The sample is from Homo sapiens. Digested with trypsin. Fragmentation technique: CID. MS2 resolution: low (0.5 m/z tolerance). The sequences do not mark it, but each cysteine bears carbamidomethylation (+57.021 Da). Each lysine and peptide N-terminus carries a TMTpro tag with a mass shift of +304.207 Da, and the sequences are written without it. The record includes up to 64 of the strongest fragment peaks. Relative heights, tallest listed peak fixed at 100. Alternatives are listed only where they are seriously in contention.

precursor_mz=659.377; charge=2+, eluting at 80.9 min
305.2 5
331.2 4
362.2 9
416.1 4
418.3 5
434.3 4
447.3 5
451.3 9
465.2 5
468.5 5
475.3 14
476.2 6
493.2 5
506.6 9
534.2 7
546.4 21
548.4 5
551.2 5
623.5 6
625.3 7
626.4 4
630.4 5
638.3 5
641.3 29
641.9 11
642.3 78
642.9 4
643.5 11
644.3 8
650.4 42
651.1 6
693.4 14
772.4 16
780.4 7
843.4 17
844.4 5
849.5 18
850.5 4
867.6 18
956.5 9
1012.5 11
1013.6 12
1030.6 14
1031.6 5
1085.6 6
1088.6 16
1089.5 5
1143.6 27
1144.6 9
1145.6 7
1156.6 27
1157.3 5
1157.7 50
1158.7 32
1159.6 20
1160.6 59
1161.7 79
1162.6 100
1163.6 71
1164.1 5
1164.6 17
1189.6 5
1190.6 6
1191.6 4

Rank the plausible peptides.
GLAFSSYLR (0.99)

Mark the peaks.
362.2 (b1), 434.3 (y3-17), 447.3 (a2), 451.3 (y3), 475.3 (b2), 476.2 (b2 iso1), 546.4 (b3), 625.3 (y5), 650.4 (parent-18(2+)), 693.4 (b4), 772.4 (y6), 780.4 (b5), 843.4 (y7), 844.4 (y7 iso1), 849.5 (b6-18), 850.5 (b6-18 iso1), 867.6 (b6), 956.5 (y8), 1012.5 (b7-18), 1030.6 (b7), 1031.6 (b7 iso1), 1143.6 (b8), 1144.6 (b8 iso1)

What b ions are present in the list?
b1, b2, b3, b4, b5, b6, b7 and b8.

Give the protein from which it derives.
E3 ubiquitin-protein ligase RFWD3 (RFWD3, Q6PCD5), residues 502 to 510.

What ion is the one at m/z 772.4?
Peak m/z 772.4 -> y6: the last 6 residues (FSSYLR), charge 1+.